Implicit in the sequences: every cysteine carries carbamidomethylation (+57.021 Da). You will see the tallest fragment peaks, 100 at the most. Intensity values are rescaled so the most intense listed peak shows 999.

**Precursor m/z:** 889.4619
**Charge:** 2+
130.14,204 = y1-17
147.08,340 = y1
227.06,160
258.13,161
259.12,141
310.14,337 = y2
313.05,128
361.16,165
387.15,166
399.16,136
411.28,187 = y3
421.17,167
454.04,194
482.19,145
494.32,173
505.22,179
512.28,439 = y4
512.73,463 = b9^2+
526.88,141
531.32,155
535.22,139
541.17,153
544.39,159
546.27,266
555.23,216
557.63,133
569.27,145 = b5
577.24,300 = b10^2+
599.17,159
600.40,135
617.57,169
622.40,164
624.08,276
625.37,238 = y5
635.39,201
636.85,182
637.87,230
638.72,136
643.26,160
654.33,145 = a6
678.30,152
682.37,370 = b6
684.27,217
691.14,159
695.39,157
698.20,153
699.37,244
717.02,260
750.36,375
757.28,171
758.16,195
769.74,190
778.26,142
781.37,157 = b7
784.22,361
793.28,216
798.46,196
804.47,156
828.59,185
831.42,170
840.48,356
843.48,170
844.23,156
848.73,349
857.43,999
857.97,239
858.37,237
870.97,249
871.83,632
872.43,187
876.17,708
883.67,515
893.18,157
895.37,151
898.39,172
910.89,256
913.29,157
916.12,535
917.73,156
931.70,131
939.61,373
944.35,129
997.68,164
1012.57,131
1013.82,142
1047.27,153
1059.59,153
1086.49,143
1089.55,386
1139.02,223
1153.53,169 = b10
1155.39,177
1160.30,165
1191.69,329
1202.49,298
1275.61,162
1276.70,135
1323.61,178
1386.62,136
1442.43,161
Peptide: RPM(ox)PALVNEELTTYK
Certainty: 99%
Mods: oxidation on M3
Calculated mass: 1776.9080 Da
Precursor mass error: +0.7 ppm
Intensity explained: 16%
Bonds covered: 9 of 14
Organism: Trichodesmium erythraeum

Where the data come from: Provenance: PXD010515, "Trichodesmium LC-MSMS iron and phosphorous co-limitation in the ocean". In terms of species, the sample is from Trichodesmium erythraeum IMS101. Recorded for this sample: strain: IMS101. The digestion used trypsin. Source instrument: Orbitrap Fusion. Low-resolution MS/MS; allow 0.5 m/z on fragment masses.